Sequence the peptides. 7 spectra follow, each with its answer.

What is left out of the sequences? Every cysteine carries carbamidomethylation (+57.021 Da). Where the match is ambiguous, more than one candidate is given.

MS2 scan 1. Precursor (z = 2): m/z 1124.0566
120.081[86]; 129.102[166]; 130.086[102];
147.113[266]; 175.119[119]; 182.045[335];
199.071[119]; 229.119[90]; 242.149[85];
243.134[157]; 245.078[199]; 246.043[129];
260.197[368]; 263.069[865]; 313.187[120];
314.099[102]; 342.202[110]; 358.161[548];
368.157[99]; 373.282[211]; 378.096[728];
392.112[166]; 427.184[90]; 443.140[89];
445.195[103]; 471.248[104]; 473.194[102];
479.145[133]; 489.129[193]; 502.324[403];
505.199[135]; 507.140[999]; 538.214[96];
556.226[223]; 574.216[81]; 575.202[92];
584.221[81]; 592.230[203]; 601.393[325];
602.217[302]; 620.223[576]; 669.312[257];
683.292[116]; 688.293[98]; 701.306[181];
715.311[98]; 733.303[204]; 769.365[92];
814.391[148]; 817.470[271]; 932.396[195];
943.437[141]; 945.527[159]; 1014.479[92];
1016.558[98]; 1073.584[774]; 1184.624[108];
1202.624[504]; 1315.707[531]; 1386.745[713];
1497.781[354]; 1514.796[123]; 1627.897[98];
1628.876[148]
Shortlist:
  DM[Oxidation]DELLQALEGAQSEVEILK, confident
Elemental formula: C95H159N23O37S
Intensity explained: 84%
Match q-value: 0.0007
Precursor neutral mass: 2246.099 Da
Ion assignments:
129.102,y1-H2O
130.086,y1-NH3
147.113,y1
199.071,b2-CH4SO
229.119,internal EV
242.149,internal LQ
243.134,internal EL
245.078,internal DE
260.197,y2
263.069,b2
313.187,internal LQA
314.099,b3-CH4SO
342.202,internal VEI
358.161,internal DEL
373.282,y3
378.096,b3
392.112,internal M[Oxidation]DE
443.140,b4-CH4SO
445.195,internal SEVE
471.248,internal DELL
479.145,a4
489.129,b4-H2O
502.324,y4
505.199,internal M[Oxidation]DEL
507.140,b4
556.226,b5-CH4SO
592.230,a5
601.393,y5
602.217,b5-H2O
620.223,b5
669.312,b6-CH4SO
733.303,b6
817.470,y7
932.396,b8
945.527,y8
1016.558,y9
1073.584,y10
1184.624,y11-H2O
1202.624,y11
1315.707,y12
1386.745,y13
1497.781,y14-NH3
1514.796,y14
1627.897,y15

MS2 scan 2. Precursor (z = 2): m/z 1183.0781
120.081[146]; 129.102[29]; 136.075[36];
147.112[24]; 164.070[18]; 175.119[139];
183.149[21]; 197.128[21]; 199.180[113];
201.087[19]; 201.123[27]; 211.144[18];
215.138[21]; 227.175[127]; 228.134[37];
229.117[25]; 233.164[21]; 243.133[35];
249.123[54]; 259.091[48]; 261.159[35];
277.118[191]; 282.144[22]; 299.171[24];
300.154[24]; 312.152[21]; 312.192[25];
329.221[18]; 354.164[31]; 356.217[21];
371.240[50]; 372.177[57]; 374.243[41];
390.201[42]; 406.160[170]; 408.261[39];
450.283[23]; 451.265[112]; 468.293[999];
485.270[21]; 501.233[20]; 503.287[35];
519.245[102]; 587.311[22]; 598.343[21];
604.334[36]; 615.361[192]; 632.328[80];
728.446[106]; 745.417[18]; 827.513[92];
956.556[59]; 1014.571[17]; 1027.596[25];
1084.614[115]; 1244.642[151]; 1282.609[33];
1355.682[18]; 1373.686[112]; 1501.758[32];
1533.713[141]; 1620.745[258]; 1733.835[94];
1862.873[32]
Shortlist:
  LIFEELSCECGAEVLFPPVR, confident
Elemental formula: C106H165N25O32S2
Intensity explained: 90%
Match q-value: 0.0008
Precursor neutral mass: 2364.142 Da
Ion assignments:
120.081,imm F
175.119,y1
197.128,internal PV
199.180,a2
201.087,internal AE
201.123,internal LS
215.138,internal EL-CO
227.175,b2
229.117,internal EV
233.164,internal IF-CO
243.133,internal EL
249.123,internal FE-CO
259.091,internal EE
261.159,internal IF
277.118,internal FE
282.144,internal AEV-H2O
300.154,internal AEV
354.164,internal EEL-H2O
371.240,y3
372.177,internal EEL
374.243,b3
390.201,internal IFE
406.160,internal FEE
450.283,y4-H2O
451.265,y4-NH3
468.293,y4
485.270,b4-H2O
503.287,b4
519.245,internal IFEE
604.334,a5
615.361,y5
632.328,b5
728.446,y6
745.417,b6
827.513,y7
956.556,y8
1027.596,y9
1084.614,y10
1244.642,y11
1355.682,y12-H2O
1373.686,y12
1533.713,y13
1620.745,y14
1733.835,y15
1862.873,y16

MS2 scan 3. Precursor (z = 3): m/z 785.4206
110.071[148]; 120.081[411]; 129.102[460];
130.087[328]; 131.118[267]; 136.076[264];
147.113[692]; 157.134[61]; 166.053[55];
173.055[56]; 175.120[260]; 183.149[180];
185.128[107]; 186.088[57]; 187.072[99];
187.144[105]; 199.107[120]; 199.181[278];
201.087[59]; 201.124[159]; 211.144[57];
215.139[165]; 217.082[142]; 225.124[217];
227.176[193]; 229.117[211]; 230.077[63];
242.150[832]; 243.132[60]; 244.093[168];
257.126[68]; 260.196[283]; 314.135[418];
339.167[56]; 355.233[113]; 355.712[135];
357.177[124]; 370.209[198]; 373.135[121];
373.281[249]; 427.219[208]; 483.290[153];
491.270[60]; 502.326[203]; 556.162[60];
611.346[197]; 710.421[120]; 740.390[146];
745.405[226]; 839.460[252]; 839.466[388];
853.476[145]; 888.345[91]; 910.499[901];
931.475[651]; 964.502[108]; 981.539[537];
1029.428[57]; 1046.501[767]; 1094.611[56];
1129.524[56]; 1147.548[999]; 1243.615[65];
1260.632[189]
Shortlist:
  LQLQQVEAALLTDGENEELLK, confident
Elemental formula: C102H172N26O37
Intensity explained: 75%
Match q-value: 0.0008
Protein: SFRICE_012409 (LOC118279172, A0A2H1X269)
Precursor neutral mass: 2353.240 Da
Ion assignments:
129.102,y1-H2O
130.087,y1-NH3
147.113,y1
157.134,internal AL-CO
173.055,internal DG
185.128,internal AL
187.072,internal GE
187.144,y3(2+)
199.181,internal LL-CO
201.087,internal EA
201.124,internal VE-CO
215.139,internal LT
217.082,internal TD
225.124,b2-NH3
227.176,internal LL
229.117,internal VE
242.150,b2
243.132,internal EL
244.093,internal EN
257.126,internal QQ
260.196,y2
339.167,internal QVE-H2O
355.233,b3
357.177,internal QVE
370.209,internal QLQ
373.135,internal ENE
373.281,y3
483.290,b4
502.326,y4
611.346,b5
710.421,b6
745.405,y6
839.460,b7
910.499,b8
931.475,y8
964.502,b9-NH3
981.539,b9
1046.501,y9
1094.611,b10
1147.548,y10
1243.615,y11-NH3
1260.632,y11

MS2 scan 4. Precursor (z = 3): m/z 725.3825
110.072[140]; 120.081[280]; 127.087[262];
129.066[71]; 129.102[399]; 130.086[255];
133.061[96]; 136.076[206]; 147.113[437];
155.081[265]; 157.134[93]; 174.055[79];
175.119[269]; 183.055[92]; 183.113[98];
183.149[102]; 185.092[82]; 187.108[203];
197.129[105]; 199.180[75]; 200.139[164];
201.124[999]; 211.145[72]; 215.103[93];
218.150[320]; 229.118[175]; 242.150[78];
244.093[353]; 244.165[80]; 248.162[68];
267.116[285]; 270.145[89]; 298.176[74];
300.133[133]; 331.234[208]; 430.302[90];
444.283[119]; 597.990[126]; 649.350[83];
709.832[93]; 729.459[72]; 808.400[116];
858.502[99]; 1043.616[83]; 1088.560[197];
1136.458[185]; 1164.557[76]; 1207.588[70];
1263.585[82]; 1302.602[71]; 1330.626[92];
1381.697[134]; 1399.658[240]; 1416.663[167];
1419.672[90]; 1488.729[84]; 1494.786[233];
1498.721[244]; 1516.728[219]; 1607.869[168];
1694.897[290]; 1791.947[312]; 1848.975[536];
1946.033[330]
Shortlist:
  DIPGPSLISDRDYESVVLAK, confident
Elemental formula: C96H156N24O33
Intensity explained: 56%
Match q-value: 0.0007
Precursor neutral mass: 2173.126 Da
Ion assignments:
127.087,internal PG-CO
129.102,y1-H2O
130.086,y1-NH3
136.076,imm Y
147.113,y1
155.081,internal PG
183.149,internal IP-CO
185.092,internal PS
187.108,internal SV
200.139,y2-H2O
201.124,a2
211.145,internal IP
218.150,y2
229.118,b2
298.176,a3
331.234,y3
430.302,y4
649.350,y18(3+)
1381.697,y12
1494.786,y13
1607.869,y14
1694.897,y15
1791.947,y16
1848.975,y17
1946.033,y18

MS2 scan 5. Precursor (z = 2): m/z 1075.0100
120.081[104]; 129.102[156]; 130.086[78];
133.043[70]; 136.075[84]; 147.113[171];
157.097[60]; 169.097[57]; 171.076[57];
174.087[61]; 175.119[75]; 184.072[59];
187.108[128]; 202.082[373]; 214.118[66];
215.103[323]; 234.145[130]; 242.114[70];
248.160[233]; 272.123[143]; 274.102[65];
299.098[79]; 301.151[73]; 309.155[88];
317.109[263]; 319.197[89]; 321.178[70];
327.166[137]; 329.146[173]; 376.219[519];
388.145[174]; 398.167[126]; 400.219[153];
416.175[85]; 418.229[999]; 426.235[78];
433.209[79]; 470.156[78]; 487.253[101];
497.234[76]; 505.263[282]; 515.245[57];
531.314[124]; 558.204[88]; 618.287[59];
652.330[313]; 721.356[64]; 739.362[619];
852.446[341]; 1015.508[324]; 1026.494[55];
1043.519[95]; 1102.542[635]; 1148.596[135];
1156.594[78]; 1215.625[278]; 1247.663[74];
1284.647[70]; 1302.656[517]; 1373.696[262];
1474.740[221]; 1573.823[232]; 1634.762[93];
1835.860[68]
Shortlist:
  VDVGGSCTASLSYLSFEGATK, confident
Elemental formula: C92H145N23O34S
Intensity explained: 65%
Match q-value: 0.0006
Protein: Exosome complex component RRP40 (LOC126912489, A0A2H1WJT5)
Precursor neutral mass: 2148.005 Da
Ion assignments:
120.081,imm F
129.102,y1-H2O
130.086,y1-NH3
133.043,imm C(cam)
136.075,imm Y
147.113,y1
157.097,internal VG
184.072,internal GGS-H2O
187.108,a2
202.082,internal GGS
214.118,internal VGG
215.103,b2
248.160,y2
272.123,internal DVG
301.151,internal VGGS
319.197,y3
329.146,internal DVGG
376.219,y4
487.253,y5-H2O
497.234,b6-H2O
505.263,y5
515.245,b6
652.330,y6
721.356,y7-H2O
739.362,y7
852.446,y8
1015.508,y9
1102.542,y10
1215.625,y11
1284.647,y12-H2O
1302.656,y12
1373.696,y13
1474.740,y14
1634.762,y15
1835.860,y18

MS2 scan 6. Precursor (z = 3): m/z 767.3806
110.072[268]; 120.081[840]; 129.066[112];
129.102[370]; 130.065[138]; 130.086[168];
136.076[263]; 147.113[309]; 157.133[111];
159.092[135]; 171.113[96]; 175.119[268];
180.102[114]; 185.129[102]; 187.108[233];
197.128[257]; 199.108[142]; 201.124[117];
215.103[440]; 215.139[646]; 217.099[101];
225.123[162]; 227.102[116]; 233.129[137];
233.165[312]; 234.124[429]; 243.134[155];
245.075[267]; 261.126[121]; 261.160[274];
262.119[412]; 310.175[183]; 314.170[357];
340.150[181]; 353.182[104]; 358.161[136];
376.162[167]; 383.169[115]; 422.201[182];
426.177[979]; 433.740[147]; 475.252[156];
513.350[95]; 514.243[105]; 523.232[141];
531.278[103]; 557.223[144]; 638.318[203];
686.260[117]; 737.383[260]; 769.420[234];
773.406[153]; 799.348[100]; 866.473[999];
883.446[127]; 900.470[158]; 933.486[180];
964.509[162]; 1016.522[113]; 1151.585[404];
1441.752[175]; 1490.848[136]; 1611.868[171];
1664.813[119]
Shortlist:
  NFNFLPTNEDEIPPTHSVTK, fairly confident
Elemental formula: C103H154N26O34
Intensity explained: 35%
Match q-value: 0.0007
Precursor neutral mass: 2299.120 Da
Ion assignments:
110.072,imm H
120.081,imm F
129.102,y1-H2O
130.086,y1-NH3
147.113,y1
234.124,a2
262.119,b2
340.150,internal DEI-H2O
358.161,internal DEI
376.162,b3
433.740,y8(2+)
523.232,b4
557.223,internal PTNED
686.260,internal PTNEDE
769.420,y7
866.473,y8
1664.813,y15

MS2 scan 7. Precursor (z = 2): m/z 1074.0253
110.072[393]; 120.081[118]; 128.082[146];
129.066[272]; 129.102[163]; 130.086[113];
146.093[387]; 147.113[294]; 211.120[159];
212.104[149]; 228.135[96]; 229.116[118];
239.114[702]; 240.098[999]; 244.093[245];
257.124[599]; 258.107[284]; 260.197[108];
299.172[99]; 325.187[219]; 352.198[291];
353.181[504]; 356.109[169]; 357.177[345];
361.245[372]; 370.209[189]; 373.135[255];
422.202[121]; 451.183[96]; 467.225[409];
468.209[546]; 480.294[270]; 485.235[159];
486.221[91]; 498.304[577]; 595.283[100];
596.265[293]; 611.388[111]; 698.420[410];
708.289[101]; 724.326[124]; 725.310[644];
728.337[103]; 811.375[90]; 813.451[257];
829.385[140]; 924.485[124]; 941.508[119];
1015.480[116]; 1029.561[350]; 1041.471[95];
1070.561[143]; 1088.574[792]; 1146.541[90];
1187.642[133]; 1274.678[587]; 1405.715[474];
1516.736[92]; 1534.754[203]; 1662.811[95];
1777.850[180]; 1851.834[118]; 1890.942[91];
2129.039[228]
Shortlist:
  QQLDQEMSVFQDSLHTLK, confident
Elemental formula: C92H147N25O32S
Intensity explained: 80%
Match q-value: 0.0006
Protein: Prefoldin subunit 5 (LOC118269996, A0A2H1W8K1)
Precursor neutral mass: 2146.036 Da
Ion assignments:
110.072,imm H
120.081,imm F
129.102,y1-H2O
130.086,y1-NH3
147.113,y1
239.114,b2-H2O
240.098,b2-NH3
244.093,internal DQ
257.124,b2
258.107,internal QE
260.197,y2
352.198,b3-H2O
353.181,b3-NH3
357.177,internal QLD
361.245,y3
370.209,b3
373.135,internal DQE
467.225,b4-H2O
468.209,b4-NH3
480.294,y4-H2O
485.235,b4
486.221,internal LDQE
498.304,y4
595.283,b5-H2O
596.265,b5-NH3
611.388,y5
698.420,y6
724.326,b6-H2O
725.310,b6-NH3
813.451,y7
924.485,y8-NH3
941.508,y8
1041.471,b9-H2O
1070.561,y9-H2O
1088.574,y9
1187.642,y10
1274.678,y11
1405.715,y12
1516.736,y13-H2O
1534.754,y13
1662.811,y14
1777.850,y15
1890.942,y16

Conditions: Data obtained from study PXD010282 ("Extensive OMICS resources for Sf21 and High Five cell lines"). Organisms in this study: Spodoptera frugiperda and Trichoplusia ni. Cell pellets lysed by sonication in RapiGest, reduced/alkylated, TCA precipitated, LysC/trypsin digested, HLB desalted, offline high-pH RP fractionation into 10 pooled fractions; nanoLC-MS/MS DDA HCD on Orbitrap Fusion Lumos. Proteolysis was carried out with trypsin. Multiply charged fragments may be listed at their singly charged m/z, since the data were charge-deconvoluted.